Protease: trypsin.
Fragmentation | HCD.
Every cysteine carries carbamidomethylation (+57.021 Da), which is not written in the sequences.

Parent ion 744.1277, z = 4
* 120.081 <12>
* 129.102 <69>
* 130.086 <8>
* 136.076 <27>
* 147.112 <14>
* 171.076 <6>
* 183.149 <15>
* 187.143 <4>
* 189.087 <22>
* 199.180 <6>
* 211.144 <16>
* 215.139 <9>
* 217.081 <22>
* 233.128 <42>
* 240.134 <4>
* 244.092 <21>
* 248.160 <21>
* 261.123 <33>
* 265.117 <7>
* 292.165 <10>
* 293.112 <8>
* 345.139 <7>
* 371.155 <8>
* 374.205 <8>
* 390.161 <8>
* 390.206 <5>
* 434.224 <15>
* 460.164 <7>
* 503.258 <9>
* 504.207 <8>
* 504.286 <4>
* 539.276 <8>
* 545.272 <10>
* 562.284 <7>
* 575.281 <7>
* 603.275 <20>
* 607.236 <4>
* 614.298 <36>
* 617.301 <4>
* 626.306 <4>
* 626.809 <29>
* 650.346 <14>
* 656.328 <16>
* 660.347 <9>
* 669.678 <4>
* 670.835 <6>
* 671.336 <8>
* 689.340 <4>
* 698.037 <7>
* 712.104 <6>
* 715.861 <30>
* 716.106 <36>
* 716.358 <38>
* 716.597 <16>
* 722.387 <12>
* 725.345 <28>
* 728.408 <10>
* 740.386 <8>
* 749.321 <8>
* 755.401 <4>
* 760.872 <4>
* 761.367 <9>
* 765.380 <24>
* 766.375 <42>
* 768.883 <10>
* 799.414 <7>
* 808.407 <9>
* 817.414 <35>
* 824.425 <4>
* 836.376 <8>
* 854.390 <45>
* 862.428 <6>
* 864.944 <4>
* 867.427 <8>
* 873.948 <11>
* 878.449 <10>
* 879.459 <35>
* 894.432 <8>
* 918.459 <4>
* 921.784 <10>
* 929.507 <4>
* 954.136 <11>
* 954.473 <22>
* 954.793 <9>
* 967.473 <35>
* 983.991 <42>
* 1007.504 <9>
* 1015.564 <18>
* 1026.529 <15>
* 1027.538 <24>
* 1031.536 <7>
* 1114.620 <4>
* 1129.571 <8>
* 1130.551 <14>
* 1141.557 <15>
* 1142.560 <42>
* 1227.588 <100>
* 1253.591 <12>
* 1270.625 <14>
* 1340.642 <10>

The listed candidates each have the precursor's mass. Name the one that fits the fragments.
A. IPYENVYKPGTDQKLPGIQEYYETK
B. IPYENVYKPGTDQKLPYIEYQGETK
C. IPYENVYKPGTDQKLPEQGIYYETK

The answer is B.

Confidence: confident, 99%
What each peak is:
147.112 → y1
248.160 → y2
434.224 → y4
562.284 → y5
725.345 → y6
854.390 → y7
967.473 → y8
1130.551 → y9
1227.588 → y10
614.298 → y10 2+
670.835 → y11 2+
983.991 → y17 2+
656.328 → y17 3+
1129.571 → y19 2+
824.425 → y21 3+
867.427 → y22 3+
921.784 → y23 3+
954.136 → y24 3+
211.144 → b2
374.205 → b3
503.258 → b4
617.301 → b5
716.358 → b6
1007.504 → b8
689.340 → b12 2+
817.414 → b14 2+
545.272 → b14 3+
873.948 → b15 2+
669.678 → b17 3+
1270.625 → b21 2+
129.102 → y1-H2O
130.086 → y1-NH3
836.376 → y7-H2O
808.407 → b14-H2O 2+
864.944 → b15-H2O 2+
183.149 → a2
189.087 → int(TD-CO)
217.081 → int(TD)
233.128 → int(PY-CO)
244.092 → int(EN)
261.123 → int(PY)
265.117 → int(YE-CO)
292.165 → int(YK)
293.112 → int(YE)
345.139 → int(TDQ)
371.155 → int(PGTD)
504.207 → int(PYEN)
603.275 → int(PYENV)
136.076 → imm. Y
671.336 → y11 2+ 13C
954.473 → y24 3+ 13C